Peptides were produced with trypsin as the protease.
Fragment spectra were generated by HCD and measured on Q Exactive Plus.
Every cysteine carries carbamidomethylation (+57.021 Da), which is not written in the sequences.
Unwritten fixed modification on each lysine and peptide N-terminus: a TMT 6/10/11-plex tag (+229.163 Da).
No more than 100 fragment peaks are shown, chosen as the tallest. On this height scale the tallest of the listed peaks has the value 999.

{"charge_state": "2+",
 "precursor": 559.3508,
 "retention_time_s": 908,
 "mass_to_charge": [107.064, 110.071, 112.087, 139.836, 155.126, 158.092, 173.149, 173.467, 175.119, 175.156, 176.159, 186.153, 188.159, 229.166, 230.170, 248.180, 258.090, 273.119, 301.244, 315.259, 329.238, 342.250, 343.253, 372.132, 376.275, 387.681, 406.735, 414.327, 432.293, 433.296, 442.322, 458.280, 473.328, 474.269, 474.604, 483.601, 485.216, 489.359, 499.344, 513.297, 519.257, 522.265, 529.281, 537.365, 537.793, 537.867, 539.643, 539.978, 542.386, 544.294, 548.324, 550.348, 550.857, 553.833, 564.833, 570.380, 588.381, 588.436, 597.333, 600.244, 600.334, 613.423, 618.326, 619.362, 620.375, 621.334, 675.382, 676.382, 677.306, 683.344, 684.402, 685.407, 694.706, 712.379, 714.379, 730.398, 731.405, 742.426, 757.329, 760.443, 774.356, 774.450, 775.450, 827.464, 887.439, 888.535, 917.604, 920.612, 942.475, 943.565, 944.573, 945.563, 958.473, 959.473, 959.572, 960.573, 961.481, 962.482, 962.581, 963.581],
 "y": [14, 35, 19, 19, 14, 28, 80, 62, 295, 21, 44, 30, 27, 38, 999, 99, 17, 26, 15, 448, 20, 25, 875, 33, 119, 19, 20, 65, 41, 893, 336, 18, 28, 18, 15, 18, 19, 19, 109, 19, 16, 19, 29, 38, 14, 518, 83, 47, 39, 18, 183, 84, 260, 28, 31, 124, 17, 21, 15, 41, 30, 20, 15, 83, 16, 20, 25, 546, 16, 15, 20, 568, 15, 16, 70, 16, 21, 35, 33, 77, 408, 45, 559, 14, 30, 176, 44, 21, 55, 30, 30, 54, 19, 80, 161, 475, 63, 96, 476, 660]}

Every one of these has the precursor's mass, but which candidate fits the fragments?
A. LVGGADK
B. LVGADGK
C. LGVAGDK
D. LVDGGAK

LVGADGK, candidate B.

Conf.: 99%
Fragment assignments:
230.170 intact tag
315.259 a1+
343.253 b1+
376.275 y1+
414.327 a2+
433.296 y2+
442.322 b2+
499.344 b3+
542.386 a4+
548.324 y3+
550.348 prec-H2O++
570.380 b4+
619.362 y4+
676.382 y5+
685.407 b5+
742.426 b6+
775.450 y6+
Apparently also in the isolation window: IPCNIDR, charge 2, m/z 558.80; its peaks: y1+ 175.119, b3+ 600.334, y5+ 677.306, b4+ 714.379, y6+ 774.356, b5+ 827.464